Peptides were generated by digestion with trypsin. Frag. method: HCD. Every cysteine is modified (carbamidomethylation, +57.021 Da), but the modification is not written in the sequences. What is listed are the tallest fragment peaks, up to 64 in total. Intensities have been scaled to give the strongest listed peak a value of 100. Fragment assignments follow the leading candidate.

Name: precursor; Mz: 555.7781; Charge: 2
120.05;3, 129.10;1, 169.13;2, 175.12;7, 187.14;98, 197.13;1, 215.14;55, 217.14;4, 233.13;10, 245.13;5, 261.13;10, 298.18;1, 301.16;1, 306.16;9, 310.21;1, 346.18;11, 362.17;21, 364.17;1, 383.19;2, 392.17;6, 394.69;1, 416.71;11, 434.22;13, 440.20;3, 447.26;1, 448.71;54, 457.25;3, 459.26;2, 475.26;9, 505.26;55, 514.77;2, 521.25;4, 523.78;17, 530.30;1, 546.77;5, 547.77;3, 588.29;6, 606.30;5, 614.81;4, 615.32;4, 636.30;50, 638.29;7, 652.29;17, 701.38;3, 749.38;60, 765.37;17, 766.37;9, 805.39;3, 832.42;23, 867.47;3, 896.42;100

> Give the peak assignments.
{"y1": 175.12, "a2": 187.14, "b2-H2O": 197.13, "b2": 215.14, "internal-LM-CO": 217.14, "internal-LM[Oxidation]-CO": 233.13, "internal-LM": 245.13, "internal-LM[Oxidation]": 261.13, "b3-CH4SO": 298.18, "y2": 306.16, "b3": 362.17, "internal-M[Oxidation]LM": 392.17, "y7-CH4SO++": 416.71, "y3": 434.22, "y7-NH3++": 440.20, "a4": 447.26, "y7++": 448.71, "b4-H2O": 457.25, "b4": 475.26, "y4": 505.26, "p-CH4SO++": 523.78, "p-H2O++": 546.77, "b5-H2O": 588.29, "b5": 606.30, "y5": 636.30, "y6": 749.38, "b7": 805.39, "y7-CH4SO": 832.42, "y7": 896.42}

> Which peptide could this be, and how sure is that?
TLM[Oxidation]LMAQMR (highly likely); else TLMLM[Oxidation]AQMR (less likely)
Localization is not certain.

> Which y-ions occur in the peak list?
y1, y2, y3, y4, y5, y6 and y7.